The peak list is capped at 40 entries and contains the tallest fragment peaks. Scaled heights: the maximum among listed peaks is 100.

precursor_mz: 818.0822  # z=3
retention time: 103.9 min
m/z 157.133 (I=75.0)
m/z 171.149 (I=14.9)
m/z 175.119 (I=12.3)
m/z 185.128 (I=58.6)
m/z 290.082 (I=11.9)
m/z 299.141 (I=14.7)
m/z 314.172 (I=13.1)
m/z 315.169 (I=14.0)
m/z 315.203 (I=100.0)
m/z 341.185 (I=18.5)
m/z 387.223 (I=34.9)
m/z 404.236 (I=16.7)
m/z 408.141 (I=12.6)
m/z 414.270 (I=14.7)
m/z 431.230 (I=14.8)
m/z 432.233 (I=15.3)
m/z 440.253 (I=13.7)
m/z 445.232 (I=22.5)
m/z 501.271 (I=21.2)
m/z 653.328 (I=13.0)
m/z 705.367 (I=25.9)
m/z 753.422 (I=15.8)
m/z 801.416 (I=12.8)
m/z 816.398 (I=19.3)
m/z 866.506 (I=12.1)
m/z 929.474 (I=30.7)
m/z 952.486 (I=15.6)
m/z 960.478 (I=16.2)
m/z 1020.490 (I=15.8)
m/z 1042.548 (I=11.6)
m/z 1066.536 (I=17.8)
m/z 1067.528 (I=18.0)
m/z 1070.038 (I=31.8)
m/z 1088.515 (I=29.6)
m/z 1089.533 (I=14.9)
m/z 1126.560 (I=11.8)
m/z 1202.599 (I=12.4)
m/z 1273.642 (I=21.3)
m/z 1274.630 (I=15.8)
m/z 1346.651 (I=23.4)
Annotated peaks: a2+ = 157.133 | b2+ = 185.128 | b3+ = 314.172 | y3+ = 315.203 | internal PDK = 341.185 | internal YED = 408.141 | y4+ = 414.270 | internal PDKV = 440.253 | b7+ = 753.422 | b8+ = 866.506 | y9+ = 952.486 | y10+ = 1066.536 | y19++ = 1070.038 | b11+ = 1273.642
What it could be:
* AIEPDKVIYEDLNGNTHEVPAK, 0.90
Mods: none | Molecular formula: C108H170N28O37 | Error: -1.4 ppm | Bond coverage: 9 of 21 | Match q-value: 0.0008 | From protein: Sulfide-quinone reductase (sqr, O67931) | Protein positions: 225-246 | Species: Aquifex aeolicus | Neutral mass: 2451.225 Da | Residues whose order the peaks leave open: A1-I2, P4-V7, Y9-D11, G14-E18, P20-K22

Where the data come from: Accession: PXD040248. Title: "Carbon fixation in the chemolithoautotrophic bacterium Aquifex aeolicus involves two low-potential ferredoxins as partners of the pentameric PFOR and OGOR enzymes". Origin (species): Aquifex aeolicus. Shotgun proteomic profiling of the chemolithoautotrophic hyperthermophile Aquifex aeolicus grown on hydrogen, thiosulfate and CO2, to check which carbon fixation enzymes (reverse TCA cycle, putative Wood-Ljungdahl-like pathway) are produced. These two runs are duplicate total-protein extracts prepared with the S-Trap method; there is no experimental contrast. The sample: strain: VF5; material: cells; medium: SME mineral medium with thiosulfate under H2/CO2; time: late exponential phase; extract: total protein extract (5% SDS), S-Trap digestion. Cleavage enzyme: trypsin. Setup: Q Exactive, HCD.